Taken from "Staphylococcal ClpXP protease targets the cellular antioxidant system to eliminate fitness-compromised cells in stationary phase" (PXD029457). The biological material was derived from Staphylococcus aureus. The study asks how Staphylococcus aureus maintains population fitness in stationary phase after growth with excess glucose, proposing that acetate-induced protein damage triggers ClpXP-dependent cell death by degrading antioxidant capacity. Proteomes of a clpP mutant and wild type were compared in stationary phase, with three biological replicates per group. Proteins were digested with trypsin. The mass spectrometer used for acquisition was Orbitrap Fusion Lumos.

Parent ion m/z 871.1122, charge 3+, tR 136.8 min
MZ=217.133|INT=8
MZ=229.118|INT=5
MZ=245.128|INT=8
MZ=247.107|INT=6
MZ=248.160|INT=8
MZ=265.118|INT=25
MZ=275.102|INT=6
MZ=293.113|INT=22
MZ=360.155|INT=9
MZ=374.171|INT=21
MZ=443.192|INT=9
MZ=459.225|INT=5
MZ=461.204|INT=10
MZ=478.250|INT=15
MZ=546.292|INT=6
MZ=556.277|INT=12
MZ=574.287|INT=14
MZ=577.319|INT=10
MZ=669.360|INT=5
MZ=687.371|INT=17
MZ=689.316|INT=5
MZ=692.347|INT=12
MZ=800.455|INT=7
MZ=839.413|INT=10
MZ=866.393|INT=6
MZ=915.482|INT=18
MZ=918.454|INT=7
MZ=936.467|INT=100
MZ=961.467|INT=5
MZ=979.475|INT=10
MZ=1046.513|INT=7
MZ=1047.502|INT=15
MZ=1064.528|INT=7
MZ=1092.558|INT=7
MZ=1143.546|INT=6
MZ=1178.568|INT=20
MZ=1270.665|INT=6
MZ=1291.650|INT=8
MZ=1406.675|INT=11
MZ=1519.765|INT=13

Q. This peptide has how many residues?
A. A total of 22 residues.

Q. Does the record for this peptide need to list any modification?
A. The answer is no.

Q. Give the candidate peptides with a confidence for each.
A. EYLPFESLILDLNQPFDVTETK
Confidence: confident, 99%

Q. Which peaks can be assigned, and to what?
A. internal PF-CO 217.133; internal LD 229.118; internal PF 245.128; y2 248.160; a2 265.118; b2-H2O 275.102; b2 293.113; internal PFD 360.155; internal PFE 374.171; internal PFDV 459.225; internal PFES 461.204; y4 478.250; internal PFESL 574.287; y5 577.319; internal PFESLI 687.371; internal PFDVTE 689.316; y6 692.347; y7 839.413; b7 866.393; y8-H2O 918.454; y8 936.467; b8-H2O 961.467; b8 979.475; y9-H2O 1046.513; y9-NH3 1047.502; y9 1064.528; b9 1092.558; y10 1178.568; y11 1291.650; y12 1406.675; y13 1519.765

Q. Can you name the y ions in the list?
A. y2, y4, y5, y6, y7, y8, y9, y10, y11, y12 and y13.

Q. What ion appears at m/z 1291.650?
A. Ion y11 is the peak at m/z 1291.650: the last 11 residues (LNQPFDVTETK), charge 1+.